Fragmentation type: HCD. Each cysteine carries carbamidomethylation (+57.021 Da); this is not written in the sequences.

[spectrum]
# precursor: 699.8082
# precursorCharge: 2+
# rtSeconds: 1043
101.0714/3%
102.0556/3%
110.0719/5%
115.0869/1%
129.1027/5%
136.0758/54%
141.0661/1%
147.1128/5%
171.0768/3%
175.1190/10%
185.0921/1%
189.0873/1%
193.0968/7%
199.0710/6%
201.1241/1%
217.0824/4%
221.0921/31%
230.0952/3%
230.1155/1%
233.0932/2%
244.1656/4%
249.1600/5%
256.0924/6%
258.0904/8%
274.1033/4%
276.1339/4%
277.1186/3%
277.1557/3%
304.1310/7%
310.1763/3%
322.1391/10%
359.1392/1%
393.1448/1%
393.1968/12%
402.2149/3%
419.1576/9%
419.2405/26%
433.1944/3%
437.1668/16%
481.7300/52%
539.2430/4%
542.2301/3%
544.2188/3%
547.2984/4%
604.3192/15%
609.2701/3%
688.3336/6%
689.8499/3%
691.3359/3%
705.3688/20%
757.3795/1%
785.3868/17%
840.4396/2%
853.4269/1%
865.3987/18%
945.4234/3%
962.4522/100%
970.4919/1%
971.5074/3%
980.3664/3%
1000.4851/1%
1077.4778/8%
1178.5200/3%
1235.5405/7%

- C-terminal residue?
  R = arginine.

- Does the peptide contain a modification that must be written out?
  No, nothing to report.

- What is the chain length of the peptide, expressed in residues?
  12 amino acid residues.

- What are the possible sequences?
  YGTDPCTGQPFR
Match confidence: 0.99

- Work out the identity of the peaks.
  175.1190 y1; 419.2405 y3; 547.2984 y4; 604.3192 y5; 705.3688 y6; 865.3987 y7; 962.4522 y8; 481.7300 y8 2+; 1077.4778 y9; 539.2430 y9 2+; 1178.5200 y10; 1235.5405 y11; 221.0921 b2; 322.1391 b3; 437.1668 b4; 402.2149 y3-NH3; 945.4234 y8-NH3; 609.2701 y11-H2O 2+; 304.1310 b3-H2O; 419.1576 b4-H2O; 193.0968 a2; 189.0873 TD-CO internal; 199.0710 TD-H2O internal; 217.0824 TD internal; 230.0952 PC-CO internal; 256.0924 GTD-H2O internal; 258.0904 PC internal; 274.1033 GTD internal; 359.1392 PCT internal; 544.2188 PCTGQ internal; 101.0714 Q immonium; 136.0758 Y immonium

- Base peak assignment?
  The ion observed at m/z 962.4522 is y8. It represents the last 8 residues (PCTGQPFR), charge 1+.

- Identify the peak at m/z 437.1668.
  Ion: b4. m/z: 437.1668. Corresponds to the first 4 residues (YGTD), charge 1+.

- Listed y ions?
  y1, y3, y4, y5, y6, y7, y8, y9, y10 and y11.